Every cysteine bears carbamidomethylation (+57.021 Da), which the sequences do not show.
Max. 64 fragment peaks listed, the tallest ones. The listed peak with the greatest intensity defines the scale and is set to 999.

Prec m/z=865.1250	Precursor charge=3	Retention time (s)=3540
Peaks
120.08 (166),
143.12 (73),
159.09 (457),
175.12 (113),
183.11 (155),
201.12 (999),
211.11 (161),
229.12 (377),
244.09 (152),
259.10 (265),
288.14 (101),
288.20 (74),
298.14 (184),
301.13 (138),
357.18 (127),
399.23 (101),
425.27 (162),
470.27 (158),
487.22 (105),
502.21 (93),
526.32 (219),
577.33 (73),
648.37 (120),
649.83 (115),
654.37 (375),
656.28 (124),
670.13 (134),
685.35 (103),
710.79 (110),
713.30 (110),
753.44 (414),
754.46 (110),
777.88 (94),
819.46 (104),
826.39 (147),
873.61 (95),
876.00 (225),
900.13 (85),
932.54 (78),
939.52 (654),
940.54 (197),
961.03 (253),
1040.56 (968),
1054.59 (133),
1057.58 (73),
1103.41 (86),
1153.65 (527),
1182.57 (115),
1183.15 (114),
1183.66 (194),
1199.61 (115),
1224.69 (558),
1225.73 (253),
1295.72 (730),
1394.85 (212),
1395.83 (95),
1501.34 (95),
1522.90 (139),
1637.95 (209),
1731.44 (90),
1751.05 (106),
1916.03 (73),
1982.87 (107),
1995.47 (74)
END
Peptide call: EVSGNWGLLDQVAALTWVQTHIR
Match confidence: firm
Calculated mass: 2592.3449 Da | Matched intensity: 71% | Cleavages seen: 16 of 22 | Protein: Thyroglobulin (TG, P01266) | Position in protein: 2349-2371 | Species: Homo sapiens | Order not shown by the fragments: E1-V2, S3-N5, L9-V12
Peaks accounted for: 159.09 (immonium W); 175.12 (y(1)); 201.12 (a(2)); 211.11 (b(2)-H2O); 229.12 (b(2)); 244.09 (internal DQ); 259.10 (internal SGN); 288.14 (internal TW); 288.20 (y(2)); 298.14 (b(3)-H2O); 301.13 (internal NW); 357.18 (internal LDQ); 399.23 (internal GLLD); 425.27 (y(3)); 470.27 (y(7)^2); 487.22 (b(5)); 526.32 (y(4)); 577.33 (y(9)^2); 648.37 (y(11)^2); 654.37 (y(5)); 656.28 (b(6)-NH3); 713.30 (b(7)-NH3); 753.44 (y(6)); 876.00 (y(15)^2); 932.54 (y(16)^2); 939.52 (y(7)); 961.03 (y(17)^2); 1040.56 (y(8)); 1153.65 (y(9)); 1182.57 (b(11)-NH3); 1183.15 (y(21)^2); 1224.69 (y(10)); 1295.72 (y(11))

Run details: The analysed material came from Homo sapiens. Which fragmentation method? HCD.